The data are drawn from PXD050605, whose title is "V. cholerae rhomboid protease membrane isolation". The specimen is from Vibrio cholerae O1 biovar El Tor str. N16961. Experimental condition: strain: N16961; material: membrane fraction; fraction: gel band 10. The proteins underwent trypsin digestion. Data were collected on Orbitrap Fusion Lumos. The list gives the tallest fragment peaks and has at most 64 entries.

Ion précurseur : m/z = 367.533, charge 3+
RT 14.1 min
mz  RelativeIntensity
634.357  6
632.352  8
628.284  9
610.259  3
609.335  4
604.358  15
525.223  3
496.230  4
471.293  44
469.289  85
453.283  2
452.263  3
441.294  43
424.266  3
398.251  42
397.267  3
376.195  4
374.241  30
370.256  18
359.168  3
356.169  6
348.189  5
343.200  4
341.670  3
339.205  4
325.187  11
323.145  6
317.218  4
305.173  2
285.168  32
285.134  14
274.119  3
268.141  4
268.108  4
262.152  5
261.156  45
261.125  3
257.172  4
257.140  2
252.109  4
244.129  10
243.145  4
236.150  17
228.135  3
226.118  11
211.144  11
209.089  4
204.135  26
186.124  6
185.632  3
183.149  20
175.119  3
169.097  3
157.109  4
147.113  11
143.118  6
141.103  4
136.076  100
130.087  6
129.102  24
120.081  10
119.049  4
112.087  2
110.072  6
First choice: FHAGTNVGIGK
Certainty: 99%
Alternative assignments: nothing close
Modified residues: none | Elemental formula: C49H77N15O14 | Calculated monoisotopic mass: 1099.5774 Da | Explained intensity: 20% | Backbone bonds with an ion: 7 of 10 | From protein: Large ribosomal subunit protein bL27 (rpmA, Q9KUS9) | Organism: Vibrio cholerae | Order taken from the database: F1-H2, G4-N6
Peak assignments:
m/z 110.072: immonium H
m/z 120.081: immonium F
m/z 129.102: y1-H2O
m/z 130.087: y1-NH3
m/z 147.113: y1
m/z 186.124: y2-H2O
m/z 204.135: y2
m/z 257.140: a2
m/z 285.134: b2
m/z 317.218: y3
m/z 356.169: b3
m/z 374.241: y4
m/z 496.230: b5-H2O
m/z 628.284: b6
Probable second peptide in the scan: RQLAYPINK [z=3] - y2 261.156, b2 285.168, b3 398.251, b4 469.289, y4 471.293, b5 632.352, y5 634.357